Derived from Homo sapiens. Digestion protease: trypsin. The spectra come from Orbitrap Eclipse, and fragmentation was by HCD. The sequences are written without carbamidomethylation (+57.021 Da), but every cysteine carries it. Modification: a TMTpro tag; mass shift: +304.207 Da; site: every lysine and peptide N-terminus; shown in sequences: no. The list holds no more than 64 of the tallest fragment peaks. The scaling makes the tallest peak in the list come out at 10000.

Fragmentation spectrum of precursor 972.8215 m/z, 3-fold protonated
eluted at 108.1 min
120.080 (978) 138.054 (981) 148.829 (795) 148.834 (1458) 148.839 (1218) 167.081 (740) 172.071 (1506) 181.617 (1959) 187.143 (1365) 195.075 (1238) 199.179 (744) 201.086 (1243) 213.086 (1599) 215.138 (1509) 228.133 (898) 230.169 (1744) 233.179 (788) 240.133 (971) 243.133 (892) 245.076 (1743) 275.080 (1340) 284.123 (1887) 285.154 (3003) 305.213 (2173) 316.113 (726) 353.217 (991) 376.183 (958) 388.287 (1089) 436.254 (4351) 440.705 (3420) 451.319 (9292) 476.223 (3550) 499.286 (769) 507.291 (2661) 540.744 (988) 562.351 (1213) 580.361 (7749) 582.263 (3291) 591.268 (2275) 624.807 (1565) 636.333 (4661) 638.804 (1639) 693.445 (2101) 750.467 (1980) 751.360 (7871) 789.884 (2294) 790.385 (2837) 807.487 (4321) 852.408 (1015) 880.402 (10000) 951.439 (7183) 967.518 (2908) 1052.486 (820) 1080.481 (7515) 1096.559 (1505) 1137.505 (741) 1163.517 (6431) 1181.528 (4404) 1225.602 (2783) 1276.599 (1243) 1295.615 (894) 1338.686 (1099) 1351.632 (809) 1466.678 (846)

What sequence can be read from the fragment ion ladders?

Precursor m/z 972.8215, charge 3+, neutral mass 2915.443 Da.

Starting from water plus a proton (19.018), the y series reads from the C-terminus:
y1 451.319: +432.301 = K(+304.21)
y2 580.361: +129.042 = E
y3 693.445: +113.084 = L/I
y4 750.467: +57.022 = G
y5 807.487: +57.020 = G
y6 967.518: +160.031 = C(+57.02)
y7 1096.559: +129.041 = E
y8 1225.602: +129.043 = E
y9 1338.686: +113.084 = L/I
End of the y ladder to MH+: 1577.76 = a gap of unknown composition

b ions: N-terminus first, starting mass one proton (1.007):
b1 436.254: +435.247 = M with the terminal +304.21
b2 507.291: +71.037 = A
b3 636.333: +129.042 = E
b4 751.360: +115.027 = D
b5 880.402: +129.042 = E
b6 951.439: +71.037 = A
b7 1080.481: +129.042 = E
b8 1181.528: +101.047 = T
b10 1351.632: +170.104 = a gap that fits A + V, or G + L/I (order open)

b 1351.632 plus y 1338.686 differs from the neutral mass plus two protons by 227.14 = a gap that fits A + R, or L/I + N, or Q + V (order open)

From these steps alone: MAEDEAET[170.104][227.14]LEECGGLEK. L stands for leucine or isoleucine, which have the same mass.

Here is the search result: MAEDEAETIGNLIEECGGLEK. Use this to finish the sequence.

170.104 Da is IG, whose residues add up to 170.106.
227.14 Da is NL, whose residues add up to 227.127.
Total: 2915.439 Da calculated, 2915.443 Da from the precursor.

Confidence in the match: 0.99
Peak identities: 172.071 = int. GN, 187.143 = int. TI-CO, 201.086 = int. AE, 215.138 = int. TI, 228.133 = int. NL, 243.133 = int. IE, 245.076 = int. ED, 275.080 = int. CGG, 285.154 = int. IGN, 305.213 = tag ion, 316.113 = int. AED, 436.254 = b1, 451.319 = y1, 507.291 = b2, 562.351 = y2-H2O, 580.361 = y2, 636.333 = b3, 693.445 = y3, 750.467 = y4, 751.360 = b4, 807.487 = y5, 852.408 = a5, 880.402 = b5, 951.439 = b6, 967.518 = y6, 1052.486 = a7, 1080.481 = b7, 1096.559 = y7, 1163.517 = b8-H2O, 1181.528 = b8, 1225.602 = y8, 1276.599 = b9-H2O, 1338.686 = y9, 1351.632 = b10